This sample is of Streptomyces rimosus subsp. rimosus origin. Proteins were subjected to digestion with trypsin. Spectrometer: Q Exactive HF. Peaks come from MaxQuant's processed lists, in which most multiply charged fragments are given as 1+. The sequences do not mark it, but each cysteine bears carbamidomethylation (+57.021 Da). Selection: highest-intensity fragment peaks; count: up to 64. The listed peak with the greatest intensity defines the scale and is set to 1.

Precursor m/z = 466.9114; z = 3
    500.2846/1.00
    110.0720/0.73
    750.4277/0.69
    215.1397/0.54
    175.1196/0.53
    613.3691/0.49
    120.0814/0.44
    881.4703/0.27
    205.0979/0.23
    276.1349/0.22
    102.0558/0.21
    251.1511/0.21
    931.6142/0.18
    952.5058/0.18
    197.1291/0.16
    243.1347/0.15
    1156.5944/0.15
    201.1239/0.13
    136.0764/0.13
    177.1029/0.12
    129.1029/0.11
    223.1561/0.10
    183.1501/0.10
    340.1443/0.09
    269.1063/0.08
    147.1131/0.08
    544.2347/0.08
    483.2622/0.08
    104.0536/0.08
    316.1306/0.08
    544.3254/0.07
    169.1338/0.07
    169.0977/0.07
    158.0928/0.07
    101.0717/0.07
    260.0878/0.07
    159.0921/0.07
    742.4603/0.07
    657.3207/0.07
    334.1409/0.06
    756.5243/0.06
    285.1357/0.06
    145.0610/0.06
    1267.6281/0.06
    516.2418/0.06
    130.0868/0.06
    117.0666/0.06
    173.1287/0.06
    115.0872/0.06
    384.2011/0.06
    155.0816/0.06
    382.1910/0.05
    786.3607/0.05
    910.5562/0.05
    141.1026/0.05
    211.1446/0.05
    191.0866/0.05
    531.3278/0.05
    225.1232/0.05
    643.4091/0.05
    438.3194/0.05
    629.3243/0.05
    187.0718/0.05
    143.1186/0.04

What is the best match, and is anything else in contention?
LEGFAMHLPLDR [99%]

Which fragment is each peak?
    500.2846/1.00 [y4]
    110.0720/0.73 [H immonium]
    750.4277/0.69 [y6]
    215.1397/0.54 [a2]
    175.1196/0.53 [y1]
    613.3691/0.49 [y5]
    120.0814/0.44 [F immonium]
    881.4703/0.27 [y7]
    205.0979/0.23 [internal GF]
    276.1349/0.22 [internal GFA]
    102.0558/0.21 [E immonium]
    251.1511/0.21 [internal HL]
    931.6142/0.18 [?]
    952.5058/0.18 [y8]
    197.1291/0.16 [?]
    243.1347/0.15 [b2]
    1156.5944/0.15 [y10]
    201.1239/0.13 [?]
    136.0764/0.13 [?]
    177.1029/0.12 [internal GF-CO]
    129.1029/0.11 [?]
    223.1561/0.10 [internal HL-CO]
    183.1501/0.10 [internal LP-CO]
    340.1443/0.09 [internal AMH]
    269.1063/0.08 [internal MH]
    147.1131/0.08 [?]
    544.2347/0.08 [?]
    483.2622/0.08 [y4-NH3]
    104.0536/0.08 [M immonium]
    316.1306/0.08 [internal EGF-H2O]
    544.3254/0.07 [?]
    169.1338/0.07 [?]
    169.0977/0.07 [?]
    158.0928/0.07 [y1-NH3]
    101.0717/0.07 [?]
    260.0878/0.07 [?]
    159.0921/0.07 [?]
    742.4603/0.07 [?]
    657.3207/0.07 [?]
    334.1409/0.06 [internal EGF]
    756.5243/0.06 [?]
    285.1357/0.06 [?]
    145.0610/0.06 [?]
    1267.6281/0.06 [y11-H2O]
    516.2418/0.06 [?]
    130.0868/0.06 [?]
    117.0666/0.06 [?]
    173.1287/0.06 [?]
    115.0872/0.06 [?]
    384.2011/0.06 [?]
    155.0816/0.06 [?]
    382.1910/0.05 [internal MHL]
    786.3607/0.05 [b7]
    910.5562/0.05 [?]
    141.1026/0.05 [?]
    211.1446/0.05 [internal LP]
    191.0866/0.05 [?]
    531.3278/0.05 [?]
    225.1232/0.05 [b2-H2O]
    643.4091/0.05 [?]
    438.3194/0.05 [?]
    629.3243/0.05 [?]
    187.0718/0.05 [internal EG]
    143.1186/0.04 [?]

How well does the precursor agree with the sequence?
A theoretical m/z of 466.9115 puts the error at -0.1 ppm.